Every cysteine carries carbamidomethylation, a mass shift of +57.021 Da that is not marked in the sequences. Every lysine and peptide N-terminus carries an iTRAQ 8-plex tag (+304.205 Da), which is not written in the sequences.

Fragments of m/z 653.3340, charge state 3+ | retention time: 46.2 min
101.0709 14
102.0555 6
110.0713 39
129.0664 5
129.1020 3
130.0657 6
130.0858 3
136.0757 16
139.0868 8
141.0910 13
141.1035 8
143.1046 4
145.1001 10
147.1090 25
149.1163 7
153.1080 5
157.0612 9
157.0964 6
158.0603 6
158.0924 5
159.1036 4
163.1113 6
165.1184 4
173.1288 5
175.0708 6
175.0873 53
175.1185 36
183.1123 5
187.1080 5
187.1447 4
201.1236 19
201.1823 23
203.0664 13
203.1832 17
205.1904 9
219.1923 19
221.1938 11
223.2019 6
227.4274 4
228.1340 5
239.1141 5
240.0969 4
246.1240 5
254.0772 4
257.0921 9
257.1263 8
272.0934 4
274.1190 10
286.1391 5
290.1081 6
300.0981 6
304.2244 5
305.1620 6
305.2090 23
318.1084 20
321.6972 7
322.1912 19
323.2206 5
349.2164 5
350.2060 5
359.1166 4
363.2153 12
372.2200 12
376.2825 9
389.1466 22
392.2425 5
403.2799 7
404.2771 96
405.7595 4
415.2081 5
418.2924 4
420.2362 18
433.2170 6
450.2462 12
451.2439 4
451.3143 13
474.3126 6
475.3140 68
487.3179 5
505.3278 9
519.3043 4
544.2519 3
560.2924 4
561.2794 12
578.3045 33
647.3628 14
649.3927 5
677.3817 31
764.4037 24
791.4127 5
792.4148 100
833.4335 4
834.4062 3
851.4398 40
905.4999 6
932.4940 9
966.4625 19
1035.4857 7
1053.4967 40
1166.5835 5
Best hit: VAW[Oxidation]DISDSSVQQFR - fair
Precursor neutral mass: 1956.980 Da
Assigned peaks: 101.07 = Imm-Q | 157.06 = SS-H2O internal | 158.09 = y1-NH3+ | 173.13 = IS-CO internal | 175.07 = SS internal | 175.12 = y1+ | 183.11 = IS-H2O internal | 187.11 = SV internal | 201.12 = IS internal | 203.07 = SD internal | 228.13 = VQ internal | 246.12 = AW[Oxidation]-CO internal | 257.13 = QQ internal | 274.12 = AW[Oxidation] internal | 305.16 = y2-NH3+ | 318.11 = W[Oxidation]D internal | 322.19 = y2+ | 376.28 = a1+ | 389.15 = AW[Oxidation]D internal | 404.28 = b1+ | 433.22 = y3-NH3+ | 450.25 = y3+ | 475.31 = b2+ | 560.29 = y4-H2O+ | 561.28 = y4-NH3+ | 578.30 = y4+ | 649.39 = a3+ | 677.38 = b3+ | 764.40 = y6+ | 792.41 = b4+ | 833.43 = y7-H2O+ | 834.41 = y7-NH3+ | 851.44 = y7+ | 905.50 = b5+ | 966.46 = y8+ | 1035.49 = y9-H2O+ | 1053.50 = y9+ | 1166.58 = y10+

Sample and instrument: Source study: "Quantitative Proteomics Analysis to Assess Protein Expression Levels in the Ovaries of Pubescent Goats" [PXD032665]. This one is from Capra hircus. Conditions of this sample: strain: Anhui white goat; material: ovary; itraq mix: prepubertal and pubertal ovaries. Proteins were digested with trypsin. Mass spectrometer: Q Exactive HF.